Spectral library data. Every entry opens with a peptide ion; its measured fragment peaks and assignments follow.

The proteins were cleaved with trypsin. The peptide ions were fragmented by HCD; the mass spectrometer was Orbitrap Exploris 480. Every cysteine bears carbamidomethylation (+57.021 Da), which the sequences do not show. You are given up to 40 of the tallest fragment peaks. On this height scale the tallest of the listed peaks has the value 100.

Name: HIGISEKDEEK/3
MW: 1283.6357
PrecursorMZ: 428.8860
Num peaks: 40
102.055 14 immonium E
110.071 43 immonium H
129.102 48 y_1-H2O
130.086 18 y_1-NH3
136.076 18
143.117 8
147.113 19 y_1
149.045 10
167.055 10
193.098 9
197.133 4
208.953 53
223.155 25 a_2
240.133 6
251.150 19 b_2
258.145 12 y_2-H2O
261.156 5
276.155 8 y_2
308.171 6 b_3
318.922 16
341.017 23
359.028 100
381.174 4
387.185 4 y_3-H2O
393.259 4 a_4
421.255 11 b_4
422.882 9 p-H2O+++
432.702 6 y_7++
440.730 8 b_8++
490.279 7 b_5-H2O
505.248 5 b_9++
517.753 13 y_9++
520.224 16 y_4
551.770 5
569.771 4 b_10++
574.297 6 y_10++
578.778 4
637.332 7 b_6
648.316 8 y_5
864.394 10 y_7
Reliability: almost certain

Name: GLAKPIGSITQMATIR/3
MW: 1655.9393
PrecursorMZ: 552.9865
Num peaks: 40
101.071 22 immonium Q
104.053 21 immonium M
119.081 14
120.081 97
129.102 58
143.118 37 a_2
147.113 13
159.112 22
171.113 23 b_2
175.119 24 y_1
183.149 9
191.118 32
200.139 16 internal-AK
219.113 19
230.113 31 internal-TQ
288.203 9 y_2
334.140 15
343.235 8
351.192 16 y_6-H2O++
362.237 9
371.681 13
389.252 23 y_3
460.287 78 y_4
460.724 14
469.789 17 b_10++
591.328 100 y_5
608.308 12
637.398 11 b_7
659.371 14
702.361 19 y_6-NH3
706.425 24 b_8-H2O
719.385 82 y_6
724.434 68 b_8
772.451 13
820.432 64 y_7
837.515 31 b_9
849.388 13
887.481 44
920.458 17
958.529 16
Reliability: almost certain

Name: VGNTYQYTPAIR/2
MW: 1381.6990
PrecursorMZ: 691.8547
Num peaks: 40
120.081 25
129.102 24 a_2
130.086 9
136.075 18 immonium Y
147.113 20
155.081 8
157.097 11 b_2
175.119 24 y_1
203.118 7
214.086 39
216.097 12 internal-NT
231.113 8
237.123 8
255.108 8 internal-GNT-H2O
271.140 19 b_3
273.118 11 internal-GNT
292.129 8 internal-YQ
295.109 10
327.165 7
354.178 12 b_4-H2O
372.187 14 b_4
456.292 54 y_4
490.232 14 internal-QYTP
557.340 42 y_5
564.258 21
617.324 8
628.343 7
660.814 8
675.328 9
683.346 14 p-NH3++
683.840 14
720.403 88 y_6
803.399 12
831.438 15 y_7-NH3
848.461 100 y_7
904.452 17
1011.526 66 y_8
1090.515 43
1112.571 22 y_9
1283.635 10 y_11
Reliability: almost certain